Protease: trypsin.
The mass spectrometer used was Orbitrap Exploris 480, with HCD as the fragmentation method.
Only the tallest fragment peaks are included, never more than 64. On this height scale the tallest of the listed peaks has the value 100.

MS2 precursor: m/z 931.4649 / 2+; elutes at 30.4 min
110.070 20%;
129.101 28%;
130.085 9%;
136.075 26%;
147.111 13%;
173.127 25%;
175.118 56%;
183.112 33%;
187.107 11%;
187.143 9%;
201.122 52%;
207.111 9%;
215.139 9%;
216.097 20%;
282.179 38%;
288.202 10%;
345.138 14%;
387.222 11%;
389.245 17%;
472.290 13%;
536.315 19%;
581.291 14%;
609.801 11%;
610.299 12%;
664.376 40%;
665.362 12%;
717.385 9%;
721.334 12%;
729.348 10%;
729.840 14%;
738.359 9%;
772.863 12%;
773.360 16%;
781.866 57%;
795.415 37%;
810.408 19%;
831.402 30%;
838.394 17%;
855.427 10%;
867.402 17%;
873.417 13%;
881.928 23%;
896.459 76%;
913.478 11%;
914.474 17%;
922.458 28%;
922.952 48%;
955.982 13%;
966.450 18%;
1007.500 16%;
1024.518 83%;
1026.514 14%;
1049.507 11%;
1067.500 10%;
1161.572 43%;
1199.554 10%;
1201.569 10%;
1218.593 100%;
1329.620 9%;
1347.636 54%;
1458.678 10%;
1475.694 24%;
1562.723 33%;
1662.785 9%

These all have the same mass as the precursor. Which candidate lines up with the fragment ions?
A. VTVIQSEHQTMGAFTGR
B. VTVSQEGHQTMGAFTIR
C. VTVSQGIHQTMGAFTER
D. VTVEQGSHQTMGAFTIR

The answer is VTVSQEGHQTMGAFTIR, option B.

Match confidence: 99%
Peaks accounted for:
immonium H: 110.070
a2: 173.127
y1: 175.118
b2-H2O: 183.112
internal VS: 187.107
internal TI-CO: 187.143
b2: 201.122
internal TI: 215.139
internal SQ: 216.097
b3-H2O: 282.179
y2: 288.202
internal SQE: 345.138
b4: 387.222
y3: 389.245
y4: 536.315
y10++: 581.291
y11++: 609.801
y11++ iso1: 610.299
y6: 664.376
y13-H2O++: 729.348
y13-NH3++: 729.840
y13++: 738.359
y14-H2O++: 772.863
y14-NH3++: 773.360
y14++: 781.866
y7: 795.415
a8: 810.408
y15++: 831.402
b8: 838.394
y16-NH3++: 873.417
y16++: 881.928
y8: 896.459
parent-H2O++: 922.458
parent-NH3++: 922.952
b9: 966.450
y9-NH3: 1007.500
y9: 1024.518
b10-H2O: 1049.507
b10: 1067.500
y10: 1161.572
y11-NH3: 1201.569
y11: 1218.593
y12-H2O: 1329.620
y12: 1347.636
y13-NH3: 1458.678
y13: 1475.694
y14: 1562.723